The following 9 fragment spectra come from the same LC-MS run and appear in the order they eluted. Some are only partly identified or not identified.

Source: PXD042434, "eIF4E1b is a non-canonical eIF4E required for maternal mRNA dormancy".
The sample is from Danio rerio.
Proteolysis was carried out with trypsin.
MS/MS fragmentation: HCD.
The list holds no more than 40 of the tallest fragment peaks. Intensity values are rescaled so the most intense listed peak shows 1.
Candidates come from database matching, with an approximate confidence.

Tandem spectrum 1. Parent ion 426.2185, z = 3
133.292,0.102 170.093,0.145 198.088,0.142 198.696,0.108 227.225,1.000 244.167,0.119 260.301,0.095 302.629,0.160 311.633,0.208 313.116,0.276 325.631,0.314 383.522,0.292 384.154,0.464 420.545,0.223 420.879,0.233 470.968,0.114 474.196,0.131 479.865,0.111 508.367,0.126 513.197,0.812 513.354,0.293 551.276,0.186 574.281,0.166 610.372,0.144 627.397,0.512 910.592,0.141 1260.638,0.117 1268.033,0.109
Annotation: b2-18 198.088; y2 244.167; b3-18 313.116; b6^2+ 325.631; b4-18 384.154; prec-17^3+ 420.545; prec-17^3+ 13C 420.879; b5 513.197; y4 513.354; y5-17 610.372; y5 627.397
Best candidate: QSDAE[Dehydrated]HNIRPK
Reliability: moderate
Other contenders: QSD[Dehydrated]AEHNIRPK - very low; QS[Dehydrated]DAEHNIRPK - very low

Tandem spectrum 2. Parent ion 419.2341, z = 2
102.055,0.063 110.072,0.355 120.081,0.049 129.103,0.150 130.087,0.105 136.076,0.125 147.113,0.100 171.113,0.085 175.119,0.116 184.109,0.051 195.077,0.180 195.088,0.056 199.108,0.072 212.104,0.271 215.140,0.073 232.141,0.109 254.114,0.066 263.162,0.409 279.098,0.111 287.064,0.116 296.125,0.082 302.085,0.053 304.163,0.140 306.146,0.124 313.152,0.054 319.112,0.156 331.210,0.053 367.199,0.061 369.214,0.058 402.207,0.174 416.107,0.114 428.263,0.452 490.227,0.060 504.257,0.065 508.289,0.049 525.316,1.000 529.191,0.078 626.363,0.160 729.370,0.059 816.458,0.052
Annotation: PT-28 internal 171.113; y1 175.119; a2 184.109; b2-17 195.077; PT internal 199.108; b2 212.104; y2 232.141; y5^2+ 263.162; b3-17 296.125; b3 313.152; y3 331.210; y4 428.263; b5-17 490.227; y5-17 508.289; y5 525.316; y6 626.363
Best candidate: NPTPPVGR
Reliability: very high

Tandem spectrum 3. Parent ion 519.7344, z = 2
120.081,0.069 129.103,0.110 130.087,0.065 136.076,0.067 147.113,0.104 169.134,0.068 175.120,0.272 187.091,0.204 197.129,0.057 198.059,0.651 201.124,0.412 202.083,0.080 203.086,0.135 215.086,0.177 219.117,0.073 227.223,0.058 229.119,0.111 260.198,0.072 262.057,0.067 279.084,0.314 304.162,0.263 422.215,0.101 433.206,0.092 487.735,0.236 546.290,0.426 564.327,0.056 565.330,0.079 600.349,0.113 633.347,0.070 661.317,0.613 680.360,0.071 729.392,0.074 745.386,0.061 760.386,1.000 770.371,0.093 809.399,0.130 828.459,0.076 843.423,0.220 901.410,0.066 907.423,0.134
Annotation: y1 175.120; DL-28 internal 201.124; b2-64 215.086; DL internal 229.119; b2 279.084; y2 304.162; y3 433.206; prec-64^2+ 487.735; y4 546.290; y5 661.317; y6 760.386; y7-64 843.423; y7 907.423
Best candidate: MM[Oxidation]VDLEER
Reliability: high

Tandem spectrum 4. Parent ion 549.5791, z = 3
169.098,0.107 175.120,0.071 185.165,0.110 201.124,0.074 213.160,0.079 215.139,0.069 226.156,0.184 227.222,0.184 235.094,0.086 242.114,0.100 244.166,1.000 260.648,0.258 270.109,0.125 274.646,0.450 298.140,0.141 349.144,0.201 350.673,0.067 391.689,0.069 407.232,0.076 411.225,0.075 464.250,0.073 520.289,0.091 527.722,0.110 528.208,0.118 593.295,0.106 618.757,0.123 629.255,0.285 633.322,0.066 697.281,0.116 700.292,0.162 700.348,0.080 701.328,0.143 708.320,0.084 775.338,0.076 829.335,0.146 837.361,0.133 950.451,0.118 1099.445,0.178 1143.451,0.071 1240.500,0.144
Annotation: b2 169.098; y2-18 226.156; y2 244.166; b5^2+ 274.646; b3 298.140; b6^2+ 349.144; y3 407.232; b4 411.225; y4 464.250; b9^2+ 527.722; y5 593.295; y10^2+ 618.757; b6 697.281; y6 708.320; y13^2+ 775.338; y7 837.361; y8 950.451; y9 1099.445; b11 1240.500
Best candidate: PAELHC[+45.9877]LEDEGYPK
Reliability: high

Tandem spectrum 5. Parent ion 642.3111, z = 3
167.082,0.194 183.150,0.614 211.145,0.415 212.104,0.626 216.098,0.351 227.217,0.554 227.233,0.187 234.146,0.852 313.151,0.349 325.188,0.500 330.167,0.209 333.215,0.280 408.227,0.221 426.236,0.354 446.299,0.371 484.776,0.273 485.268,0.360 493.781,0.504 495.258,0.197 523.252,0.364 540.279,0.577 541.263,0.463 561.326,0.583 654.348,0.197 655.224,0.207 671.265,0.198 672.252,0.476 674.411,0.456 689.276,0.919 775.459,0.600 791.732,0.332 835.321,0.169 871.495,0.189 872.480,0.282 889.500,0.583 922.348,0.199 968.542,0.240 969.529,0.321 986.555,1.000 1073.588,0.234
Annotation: a2 183.150; b2 211.145; PN internal 212.104; NT internal 216.098; y2 234.146; PNT internal 313.151; b3 325.188; TLD internal 330.167; y3 333.215; b4-18 408.227; b4 426.236; y4 446.299; y9-18^2+ 484.776; y9-17^2+ 485.268; y9^2+ 493.781; b5-17 523.252; b5 540.279; PNTLD internal 541.263; y5 561.326; PNTLDL internal 654.348; b6-18 671.265; b6-17 672.252; y6 674.411; b6 689.276; y7 775.459; b7-17 835.321; y8-18 871.495; y8-17 872.480; y8 889.500; b8-17 922.348; y9-18 968.542; y9-17 969.529; y9 986.555; y10 1073.588
Best candidate: PLNTNC[+45.9877]YSPNTLDLVSK
Reliability: high

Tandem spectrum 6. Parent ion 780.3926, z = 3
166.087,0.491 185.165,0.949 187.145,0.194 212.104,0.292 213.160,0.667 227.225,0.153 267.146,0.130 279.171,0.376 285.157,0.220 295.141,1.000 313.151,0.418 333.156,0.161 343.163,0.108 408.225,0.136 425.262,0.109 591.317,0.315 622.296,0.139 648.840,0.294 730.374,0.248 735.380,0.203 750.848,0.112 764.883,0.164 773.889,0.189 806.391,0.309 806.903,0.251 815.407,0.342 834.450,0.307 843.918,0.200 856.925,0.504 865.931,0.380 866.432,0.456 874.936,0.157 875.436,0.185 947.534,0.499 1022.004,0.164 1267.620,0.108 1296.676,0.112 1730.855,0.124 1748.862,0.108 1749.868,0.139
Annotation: y1 166.087; a2 185.165; PGG internal 212.104; b2 213.160; y2 279.171; TPGG internal 313.151; LND internal 343.163; y6 591.317; b12^2+ 648.840; b13^2+ 730.374; b14-18^2+ 764.883; b14^2+ 773.889; b15-18^2+ 815.407; b8 834.450; b16-18^2+ 865.931; b16-18^2+ 13C 866.432; b16^2+ 874.936; b16^2+ 13C 875.436; b9 947.534; b20-18^2+ 1022.004; b12 1296.676; b16-18 1730.855; b16 1748.862; b16 13C 1749.868
Best candidate: VILNDAAHLPHDYSTTPGGTLF
Reliability: high

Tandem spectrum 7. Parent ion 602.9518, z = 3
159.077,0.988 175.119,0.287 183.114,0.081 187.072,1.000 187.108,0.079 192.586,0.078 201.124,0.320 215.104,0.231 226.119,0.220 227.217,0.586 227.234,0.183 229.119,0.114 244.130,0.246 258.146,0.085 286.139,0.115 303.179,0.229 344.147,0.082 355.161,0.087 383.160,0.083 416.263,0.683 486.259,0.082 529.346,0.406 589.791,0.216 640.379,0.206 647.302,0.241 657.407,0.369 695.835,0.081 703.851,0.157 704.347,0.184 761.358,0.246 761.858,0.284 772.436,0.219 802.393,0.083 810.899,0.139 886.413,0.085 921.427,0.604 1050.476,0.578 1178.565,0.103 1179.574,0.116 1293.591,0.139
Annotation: a2 159.077; y1 175.119; b2 187.072; VD-28 internal 187.108; EV-28 internal 201.124; VD internal 215.104; EV internal 229.119; DK internal 244.130; a3 258.146; b3 286.139; y2 303.179; EVD internal 344.147; b4-18 383.160; y3 416.263; LDKE internal 486.259; y4 529.346; y9^2+ 589.791; y5-17 640.379; y10^2+ 647.302; y5 657.407; y11^2+ 703.851; y11^2+ 13C 704.347; y12^2+ 761.358; y12^2+ 13C 761.858; y6 772.436; y13^2+ 810.899; b8 886.413; y7 921.427; y8 1050.476; y9 1178.565; y9 13C 1179.574; y10 1293.591
Best candidate: GEVDLDKEC[+45.9877]DQILQR
Reliability: high

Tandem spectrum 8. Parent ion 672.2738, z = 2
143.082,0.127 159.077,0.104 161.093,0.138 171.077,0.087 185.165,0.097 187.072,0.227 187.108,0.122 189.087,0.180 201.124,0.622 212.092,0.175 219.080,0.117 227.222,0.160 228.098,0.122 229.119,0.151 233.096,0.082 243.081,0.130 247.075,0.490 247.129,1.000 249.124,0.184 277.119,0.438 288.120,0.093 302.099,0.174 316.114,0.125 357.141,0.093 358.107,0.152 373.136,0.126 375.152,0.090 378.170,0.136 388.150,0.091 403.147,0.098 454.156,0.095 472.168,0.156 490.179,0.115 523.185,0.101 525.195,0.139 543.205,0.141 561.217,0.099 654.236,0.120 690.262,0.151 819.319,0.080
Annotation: a2 161.093; b2-18 171.077; b2 189.087; b3-18 228.098; y2-18 229.119; y2 247.129; TGE internal 288.120; GED internal 302.099; EDA internal 316.114; b4-18 357.141; GEDA internal 373.136; b4 375.152; y3 378.170; TGED internal 403.147; b5-18 472.168; b5 490.179; FEMD internal 523.185; b6-18 543.205; b6 561.217; b7 690.262; b8-18 819.319
Best candidate: STGEDAQ[Deamidated]FEMDI
Reliability: high

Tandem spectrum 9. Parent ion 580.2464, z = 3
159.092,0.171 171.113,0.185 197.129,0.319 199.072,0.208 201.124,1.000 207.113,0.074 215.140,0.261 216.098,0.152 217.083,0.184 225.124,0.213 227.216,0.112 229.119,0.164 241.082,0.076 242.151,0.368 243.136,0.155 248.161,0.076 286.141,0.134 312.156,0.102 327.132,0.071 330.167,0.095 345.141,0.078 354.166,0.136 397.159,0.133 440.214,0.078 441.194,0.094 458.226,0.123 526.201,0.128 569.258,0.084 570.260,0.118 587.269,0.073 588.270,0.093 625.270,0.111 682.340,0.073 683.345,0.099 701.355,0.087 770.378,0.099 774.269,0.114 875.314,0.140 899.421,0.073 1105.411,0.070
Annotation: a2 201.124; b2 229.119; GLA internal 242.151; y2 248.161; b3 286.141; y3 397.159; y4 526.201; y5 625.270; y6 774.269; y7 875.314; y9 1105.411
Best candidate: DIGLAYTETC[+45.9877]VEC[+45.9877]TK isolated at M+1
Reliability: high